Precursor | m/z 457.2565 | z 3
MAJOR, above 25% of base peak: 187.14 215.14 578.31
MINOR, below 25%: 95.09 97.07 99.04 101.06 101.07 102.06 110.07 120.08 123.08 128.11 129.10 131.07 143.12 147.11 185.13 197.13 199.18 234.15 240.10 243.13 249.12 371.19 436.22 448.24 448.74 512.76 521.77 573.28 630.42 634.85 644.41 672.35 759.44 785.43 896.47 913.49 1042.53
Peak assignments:
* 147.11 = y1
* 234.15 = y2
* 436.22 = y3
* 573.28 = y4
* 672.35 = y5
* 785.43 = y6
* 913.49 = y7
* 1042.53 = y8
* 521.77 = y8^2+
* 578.31 = y9^2+
* 634.85 = y10^2+
* 215.14 = b2
* 129.10 = y1-H2O
* 896.47 = y7-NH3
* 448.24 = y7-H2O^2+
* 448.74 = y7-NH3^2+
* 512.76 = y8-H2O^2+
* 197.13 = b2-H2O
* 187.14 = a2
* 243.13 = internal IE
* 371.19 = internal IEQ
* 101.07 = Q immonium
* 102.06 = E immonium
* 110.07 = H immonium
Peptide call: TLIEQLVHW[Oxidation]SK
Confidence: good
Chemical formula: C63H100N16O18
Calculated mass: 1368.7402 Da
Share of listed intensity explained: 81%
Bond coverage: 10 of 10
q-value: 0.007
Taxon: Drosophila melanogaster
Precursor neutral mass: 1368.748 Da
Order not shown by the fragments: none

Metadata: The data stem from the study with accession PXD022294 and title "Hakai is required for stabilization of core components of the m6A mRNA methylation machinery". Sample: Drosophila melanogaster. Experimental condition: strain: S2R+; material: cells; silac mix: Hakai knockdown (heavy) vs lacZ control knockdown (light), forward. Peptides were generated by digestion with trypsin. These are HCD spectra acquired on Q Exactive Plus.